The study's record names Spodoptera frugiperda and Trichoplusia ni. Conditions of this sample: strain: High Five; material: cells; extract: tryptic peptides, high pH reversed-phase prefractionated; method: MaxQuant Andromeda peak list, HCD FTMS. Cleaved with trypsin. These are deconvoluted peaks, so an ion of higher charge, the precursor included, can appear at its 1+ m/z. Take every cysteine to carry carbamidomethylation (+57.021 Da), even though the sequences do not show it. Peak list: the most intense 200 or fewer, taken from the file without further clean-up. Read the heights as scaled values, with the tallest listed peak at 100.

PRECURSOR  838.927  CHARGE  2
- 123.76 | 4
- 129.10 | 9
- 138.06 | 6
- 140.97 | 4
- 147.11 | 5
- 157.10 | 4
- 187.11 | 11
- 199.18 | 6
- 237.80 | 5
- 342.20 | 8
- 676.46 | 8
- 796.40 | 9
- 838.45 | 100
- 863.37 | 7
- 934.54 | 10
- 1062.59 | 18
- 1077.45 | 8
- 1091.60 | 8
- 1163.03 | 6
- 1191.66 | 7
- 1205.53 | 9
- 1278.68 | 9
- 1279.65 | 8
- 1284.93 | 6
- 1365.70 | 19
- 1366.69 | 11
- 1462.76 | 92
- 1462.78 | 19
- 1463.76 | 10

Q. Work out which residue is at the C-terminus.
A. K = lysine.

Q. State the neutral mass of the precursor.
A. The expression (m/z − 1.00728) × 2 evaluates to 1675.839 Da.

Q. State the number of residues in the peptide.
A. It has 14 residues.

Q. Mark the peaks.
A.
147.11: y1
676.46: y5
934.54: y7
1062.59: y8
1191.66: y9
1278.68: y10
1365.70: y11
1462.76: y12
129.10: y1-H2O
187.11: a2
1463.76: y12 M+1

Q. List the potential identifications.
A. DVPSSEQEELFIRK
Confidence: firm, 99%

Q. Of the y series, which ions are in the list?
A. y1, y5, y7, y8, y9, y10, y11 and y12.

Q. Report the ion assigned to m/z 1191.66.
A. That's y9 at m/z 1191.66, in other words the last 9 residues (EQEELFIRK), charge 1+.

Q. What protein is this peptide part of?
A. Serine/threonine protein phosphatase 2A regulatory subunit (LOC118275692, A0A9R0EUB7, Spodoptera frugiperda), residues 47 to 60 (shared; other genes: 1).

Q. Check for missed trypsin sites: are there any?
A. 1 left uncut: after R13.